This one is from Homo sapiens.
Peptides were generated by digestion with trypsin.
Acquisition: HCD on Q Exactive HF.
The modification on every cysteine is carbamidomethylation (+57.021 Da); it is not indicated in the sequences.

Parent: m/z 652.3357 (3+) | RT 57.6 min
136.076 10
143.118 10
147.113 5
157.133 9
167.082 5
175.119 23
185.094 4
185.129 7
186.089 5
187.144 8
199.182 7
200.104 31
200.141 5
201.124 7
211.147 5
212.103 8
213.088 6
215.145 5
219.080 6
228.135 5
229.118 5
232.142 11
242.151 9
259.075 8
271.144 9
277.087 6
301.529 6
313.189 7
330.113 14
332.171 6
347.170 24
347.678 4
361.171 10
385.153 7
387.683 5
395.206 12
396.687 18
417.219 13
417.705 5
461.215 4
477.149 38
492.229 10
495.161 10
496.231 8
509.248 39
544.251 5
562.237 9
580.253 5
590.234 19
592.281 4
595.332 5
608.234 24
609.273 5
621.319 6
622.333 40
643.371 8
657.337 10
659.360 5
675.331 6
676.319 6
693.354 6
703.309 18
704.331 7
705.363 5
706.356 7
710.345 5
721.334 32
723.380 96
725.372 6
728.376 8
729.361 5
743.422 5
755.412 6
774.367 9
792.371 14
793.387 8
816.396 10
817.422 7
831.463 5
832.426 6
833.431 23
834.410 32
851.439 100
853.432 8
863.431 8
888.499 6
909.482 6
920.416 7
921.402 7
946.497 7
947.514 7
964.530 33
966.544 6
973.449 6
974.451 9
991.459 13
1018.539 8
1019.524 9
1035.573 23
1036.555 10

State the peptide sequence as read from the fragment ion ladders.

A precursor at m/z 652.3357 with charge 3+ means a neutral mass of 1953.985 Da.

The y series goes from the C-terminus, and its starting value is water plus a proton (19.018):
y1 175.119: +156.101 = R
y2 232.142: +57.023 = G
y3 395.206: +163.064 = Y
y4 509.248: +114.042 = N
y5 622.333: +113.085 = L/I
y6 723.380: +101.047 = T
y7 851.439: +128.059 = Q
y8 964.530: +113.091 = L/I
y9 1035.573: +71.043 = A
Final y -> MH+: 919.42 = an unassigned stretch

b series, N-terminal residue first, counted from a proton (1.007):
b2 277.087: +276.080 = perhaps E + M(+15.99) (order unknown)
b4 495.161: +218.074 = perhaps A + M(+15.99), or M + S (order unknown)
b5 608.234: +113.073 = L/I
b6 721.334: +113.100 = L/I
b7 792.371: +71.037 = A
b8 920.416: +128.045 = Q
b9 991.459: +71.043 = A

Combined: [276.080][218.074]LLAQALQTLNYGR. These steps give only the mass of each gap. Read L as L or I.

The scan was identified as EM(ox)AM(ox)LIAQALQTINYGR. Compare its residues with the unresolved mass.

Gap 276.080 -> EM(ox) (276.078)
Gap 218.074 -> AM(ox) (218.073)
Total: 1953.965 Da calculated, 1953.985 Da from the precursor.

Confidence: very high, 99%
Peak identities: imm Y at 136.076; int IA-28 at 157.133; y1 at 175.119; int IA at 185.129; int AQ at 200.104; int IN-28 at 200.141; b2-64 at 213.088; int M(ox)A at 219.080; int IN at 228.135; y2 at 232.142; int LQ at 242.151; b2-18 at 259.075; int AQA at 271.144; b2 at 277.087; int IAQ at 313.189; b3-18 at 330.113; y3 at 395.206; y7-18^2+ at 417.219; y7-17^2+ at 417.705; b4-18 at 477.149; y4-17 at 492.229; b4 at 495.161; y4 at 509.248; b5-64 at 544.251; a5 at 580.253; b5-18 at 590.234; b5 at 608.234; y5 at 622.333; b6-18 at 703.309; y6-18 at 705.363; y6-17 at 706.356; b6 at 721.334; y6 at 723.380; b7-18 at 774.367; b7 at 792.371; y7-18 at 833.431; y7-17 at 834.410; y7 at 851.439; b8 at 920.416; y8-18 at 946.497; y8-17 at 947.514; y8 at 964.530; b9-18 at 973.449; b9-17 at 974.451; b9 at 991.459; y9-17 at 1018.539; y9 at 1035.573